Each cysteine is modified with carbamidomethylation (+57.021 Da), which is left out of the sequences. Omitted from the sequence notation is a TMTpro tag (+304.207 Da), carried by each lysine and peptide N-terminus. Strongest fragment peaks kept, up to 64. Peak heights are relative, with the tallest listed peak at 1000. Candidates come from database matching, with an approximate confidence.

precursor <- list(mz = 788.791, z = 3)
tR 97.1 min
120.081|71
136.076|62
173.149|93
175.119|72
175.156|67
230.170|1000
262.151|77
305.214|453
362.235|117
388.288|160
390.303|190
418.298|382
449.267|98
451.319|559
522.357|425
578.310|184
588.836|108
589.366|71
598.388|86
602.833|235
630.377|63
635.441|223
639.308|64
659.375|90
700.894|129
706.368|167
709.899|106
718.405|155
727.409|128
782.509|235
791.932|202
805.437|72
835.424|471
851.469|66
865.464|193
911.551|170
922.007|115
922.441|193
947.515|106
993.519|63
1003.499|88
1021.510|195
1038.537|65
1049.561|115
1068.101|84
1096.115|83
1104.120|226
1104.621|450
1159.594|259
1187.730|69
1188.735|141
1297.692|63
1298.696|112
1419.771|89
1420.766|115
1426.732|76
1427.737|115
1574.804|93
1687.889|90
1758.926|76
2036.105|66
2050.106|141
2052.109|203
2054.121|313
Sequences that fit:
1. GSEQESVKEFLAK: 0.99
Mods: only the fixed ones
Monoisotopic mass: 2363.3518 Da
Matched intensity: 37%
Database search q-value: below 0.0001
Species: Homo sapiens
Precursor neutral mass: 2363.351 Da
Order not shown by the fragments: E5-S6
Ion assignments: immonium F at 120.081, tag ion at 305.214, b1 at 362.235, b2 at 449.267, y1 at 451.319, y2 at 522.357, b3 at 578.310, y3 at 635.441, b4 at 706.368, b8-H2O^2 at 718.405, b8^2 at 727.409, y4 at 782.509, b9^2 at 791.932, b10^2 at 865.464, y5 at 911.551, b11^2 at 922.007, b6 at 922.441, a7 at 993.519, b7-H2O at 1003.499, b7 at 1021.510

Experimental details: Source species: Homo sapiens. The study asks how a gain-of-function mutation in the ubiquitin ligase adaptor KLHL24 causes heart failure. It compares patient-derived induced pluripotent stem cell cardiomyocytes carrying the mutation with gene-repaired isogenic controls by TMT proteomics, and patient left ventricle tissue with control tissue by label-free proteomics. Cleaved with trypsin. Which instrument and fragmentation? Orbitrap Exploris 480 and HCD.